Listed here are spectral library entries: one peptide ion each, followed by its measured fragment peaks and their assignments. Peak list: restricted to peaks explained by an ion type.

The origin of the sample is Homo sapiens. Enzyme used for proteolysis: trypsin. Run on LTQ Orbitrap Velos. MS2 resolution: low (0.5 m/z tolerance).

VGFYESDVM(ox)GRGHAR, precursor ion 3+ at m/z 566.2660
303.99 <16> "b3"
514.42 <67> "y13^3+"
533.58 <19> "y14^3+"
551.42 <73> "y10^2+ or b10^2+"
697.60 <100> "y12^2+"
771.16 <35> "y13^2+"
799.67 <63> "y14^2+"
800.28 <42> "y7"
Match confidence: high
Competing matches: VGFYESDVMGRGH(ox)AR (very low)